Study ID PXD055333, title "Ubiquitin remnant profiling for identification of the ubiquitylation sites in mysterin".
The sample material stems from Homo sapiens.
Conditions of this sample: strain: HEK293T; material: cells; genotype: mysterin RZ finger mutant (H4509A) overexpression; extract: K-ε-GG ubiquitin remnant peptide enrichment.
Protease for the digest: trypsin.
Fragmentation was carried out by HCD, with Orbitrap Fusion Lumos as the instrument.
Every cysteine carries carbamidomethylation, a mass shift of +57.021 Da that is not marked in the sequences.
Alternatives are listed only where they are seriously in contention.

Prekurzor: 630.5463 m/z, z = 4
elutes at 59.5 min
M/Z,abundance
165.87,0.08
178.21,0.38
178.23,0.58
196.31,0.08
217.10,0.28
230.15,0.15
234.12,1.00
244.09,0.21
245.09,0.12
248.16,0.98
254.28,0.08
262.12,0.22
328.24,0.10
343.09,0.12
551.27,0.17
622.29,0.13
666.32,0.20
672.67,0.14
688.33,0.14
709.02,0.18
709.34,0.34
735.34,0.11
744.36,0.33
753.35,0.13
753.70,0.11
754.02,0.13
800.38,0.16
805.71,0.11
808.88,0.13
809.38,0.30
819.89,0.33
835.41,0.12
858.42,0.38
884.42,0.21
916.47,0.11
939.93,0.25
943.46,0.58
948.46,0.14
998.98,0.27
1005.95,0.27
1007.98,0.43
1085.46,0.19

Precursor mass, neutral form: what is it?
2518.156 Da, found by subtracting 1.00728 from the m/z and multiplying the difference by 4.

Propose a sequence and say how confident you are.
NFDQEGLVEHCK[GG]LFHSTDTK (0.99)

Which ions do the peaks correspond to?
230.15 (y2-H2O) | 234.12 (a2) | 244.09 (DQ internal) | 245.09 (b2-NH3) | 248.16 (y2) | 262.12 (b2) | 551.27 (y5) | 688.33 (y6) | 735.34 (y11-H2O^2) | 744.36 (y11^2) | 753.35 (y18^3) | 800.38 (y12-NH3^2) | 808.88 (y12^2) | 835.41 (y7) | 858.42 (y13^2) | 943.46 (y15^2) | 998.98 (y16-H2O^2) | 1007.98 (y16^2)

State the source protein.
E3 ubiquitin-protein ligase RNF114 (RNF114, Q9Y508), residues 150 to 169.

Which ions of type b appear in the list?
b2.

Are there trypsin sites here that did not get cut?
Zero.

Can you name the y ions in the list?
y2, y5, y6, y7, y11, y12, y13, y15, y16 and y18.